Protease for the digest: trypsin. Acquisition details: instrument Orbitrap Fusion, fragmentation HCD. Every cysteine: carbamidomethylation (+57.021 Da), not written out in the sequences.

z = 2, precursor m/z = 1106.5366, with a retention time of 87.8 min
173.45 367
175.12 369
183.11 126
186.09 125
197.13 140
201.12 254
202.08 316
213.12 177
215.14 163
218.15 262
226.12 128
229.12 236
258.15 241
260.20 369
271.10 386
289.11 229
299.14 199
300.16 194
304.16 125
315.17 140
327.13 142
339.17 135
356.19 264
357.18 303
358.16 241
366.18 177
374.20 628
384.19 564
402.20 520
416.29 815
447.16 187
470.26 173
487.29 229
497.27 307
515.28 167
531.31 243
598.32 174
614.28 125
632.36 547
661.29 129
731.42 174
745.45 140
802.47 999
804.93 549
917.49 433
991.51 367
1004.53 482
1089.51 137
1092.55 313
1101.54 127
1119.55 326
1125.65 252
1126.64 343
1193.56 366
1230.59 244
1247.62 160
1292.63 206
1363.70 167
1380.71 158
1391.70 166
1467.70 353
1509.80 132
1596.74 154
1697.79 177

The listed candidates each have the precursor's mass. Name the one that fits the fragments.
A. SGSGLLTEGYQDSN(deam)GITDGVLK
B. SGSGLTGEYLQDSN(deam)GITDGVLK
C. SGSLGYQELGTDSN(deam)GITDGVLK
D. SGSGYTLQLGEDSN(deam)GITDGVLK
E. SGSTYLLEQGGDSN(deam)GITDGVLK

It's A: SGSGLLTEGYQDSN(deam)GITDGVLK.

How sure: high, 99%
Fragment matches: 197.13 -> internal LT-H2O, 202.08 -> internal GSG, 215.14 -> internal LT, 258.15 -> internal SGL, 260.20 -> y2, 271.10 -> b4-H2O, 289.11 -> b4, 315.17 -> internal GSGL, 374.20 -> a5, 384.19 -> b5-H2O, 402.20 -> b5, 416.29 -> y4, 487.29 -> a6, 497.27 -> b6-H2O, 515.28 -> b6, 531.31 -> y5, 598.32 -> b7-H2O, 632.36 -> y6, 745.45 -> y7, 802.47 -> y8, 917.49 -> y9, 1004.53 -> y10, 1101.54 -> y11-H2O, 1119.55 -> y11, 1230.59 -> y12-NH3, 1247.62 -> y12, 1467.70 -> y14, 1596.74 -> y15, 1697.79 -> y16